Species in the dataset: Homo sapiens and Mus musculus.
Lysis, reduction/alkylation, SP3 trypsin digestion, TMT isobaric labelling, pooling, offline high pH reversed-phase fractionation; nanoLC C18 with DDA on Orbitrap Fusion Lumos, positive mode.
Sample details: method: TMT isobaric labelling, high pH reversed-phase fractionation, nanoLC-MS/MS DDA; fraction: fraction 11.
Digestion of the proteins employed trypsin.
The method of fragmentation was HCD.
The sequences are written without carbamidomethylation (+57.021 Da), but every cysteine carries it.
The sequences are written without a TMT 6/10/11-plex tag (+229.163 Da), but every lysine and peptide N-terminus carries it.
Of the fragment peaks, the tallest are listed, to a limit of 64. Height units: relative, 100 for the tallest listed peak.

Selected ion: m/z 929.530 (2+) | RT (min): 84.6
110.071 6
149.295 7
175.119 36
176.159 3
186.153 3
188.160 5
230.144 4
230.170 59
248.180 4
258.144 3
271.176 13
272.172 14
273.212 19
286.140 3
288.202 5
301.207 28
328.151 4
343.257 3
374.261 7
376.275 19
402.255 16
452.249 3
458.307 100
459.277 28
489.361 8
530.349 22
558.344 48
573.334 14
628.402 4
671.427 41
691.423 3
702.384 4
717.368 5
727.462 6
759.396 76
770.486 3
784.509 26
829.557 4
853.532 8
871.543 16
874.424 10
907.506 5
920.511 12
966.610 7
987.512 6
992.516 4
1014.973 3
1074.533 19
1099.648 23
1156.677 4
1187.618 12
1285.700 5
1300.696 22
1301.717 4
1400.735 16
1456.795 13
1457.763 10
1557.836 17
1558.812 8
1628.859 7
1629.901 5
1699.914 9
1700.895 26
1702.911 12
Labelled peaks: 175.119: y1 +R; 288.202: y2 +I; 458.307: y4 +GI; 573.334: y5 +D; 702.384: y6 +E; 759.396: y7 +G; 874.424: y8 +D; 987.512: y9 +I; 1074.533: y10 +S; 1187.618: y11 +L; 1300.696: y12 +L; 1456.795: y14 +GV; 1557.836: y15 +T; 301.207: b1 +A; 402.255: b2 +T; 459.277: b3 +G; 558.344: b4 +V; 671.427: b5 +L; 784.509: b6 +L; 871.543: b7 +S; 1099.648: b9 +ID; 1156.677: b10 +G; 1285.700: b11 +E; 1400.735: b12 +D; 1457.763: b13 +G; 271.176: y2-NH3; 853.532: b7-H2O; 966.610: b8-H2O; 273.212: a1; 374.261: a2; 530.349: a4; 920.511: precursor-H2O^2+; 258.144: internal-TGV; 286.140: internal-IDG; 230.170: tag ion
Interpretation: ATGVLLSIDGEDGIIR, 99%
Formula: C78[13C]4H141N20[15N]O27
Bonds covered: 15 of 15
Protein: Transcription elongation factor SPT5 (Supt5h, O55201)
Protein's organism: Mus musculus
Precursor neutral mass: 1857.045 Da
Specificity: one end was not made by the enzyme